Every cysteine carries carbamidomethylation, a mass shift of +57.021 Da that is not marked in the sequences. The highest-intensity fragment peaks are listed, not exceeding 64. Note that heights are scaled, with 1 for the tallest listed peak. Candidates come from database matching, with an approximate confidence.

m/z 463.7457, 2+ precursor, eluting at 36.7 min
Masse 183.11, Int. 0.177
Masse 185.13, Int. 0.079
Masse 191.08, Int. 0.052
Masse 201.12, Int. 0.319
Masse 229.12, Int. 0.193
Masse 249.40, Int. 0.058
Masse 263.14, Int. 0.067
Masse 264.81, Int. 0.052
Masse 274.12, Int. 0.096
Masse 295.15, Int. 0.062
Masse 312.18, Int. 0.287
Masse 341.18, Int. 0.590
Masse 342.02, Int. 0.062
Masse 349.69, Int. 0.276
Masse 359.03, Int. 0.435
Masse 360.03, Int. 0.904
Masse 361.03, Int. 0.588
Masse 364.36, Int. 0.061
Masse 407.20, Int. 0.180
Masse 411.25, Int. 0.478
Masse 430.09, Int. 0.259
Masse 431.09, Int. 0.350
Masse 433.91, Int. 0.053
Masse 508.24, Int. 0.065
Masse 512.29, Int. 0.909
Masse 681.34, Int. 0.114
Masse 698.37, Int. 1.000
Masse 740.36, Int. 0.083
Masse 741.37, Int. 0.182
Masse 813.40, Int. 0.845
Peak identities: 312.18 y2 +HR, 411.25 y3 +V, 512.29 y4 +T, 698.37 y5 +W, 349.69 y5^2, 813.40 y6 +D, 407.20 y6^2, 229.12 b2 +LD, 295.15 y2-17, 681.34 y5-17, 341.18 y5-17^2, 201.12 a2
Peptide: LDWTVHR (0.99)
Bond coverage: 5 of 6
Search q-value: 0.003
Taxon: Chaetomium thermophilum
Stretches of unproven order: H6-R7

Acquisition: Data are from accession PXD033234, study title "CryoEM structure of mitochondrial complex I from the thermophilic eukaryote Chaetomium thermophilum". The sample was obtained from Thermochaetoides thermophila. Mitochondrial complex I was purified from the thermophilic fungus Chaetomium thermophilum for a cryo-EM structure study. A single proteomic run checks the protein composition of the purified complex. Recorded for this sample: material: purified mitochondrial complex I. The protein sample was treated with trypsin for digestion. Acquisition details: instrument Orbitrap Fusion Lumos, fragmentation HCD.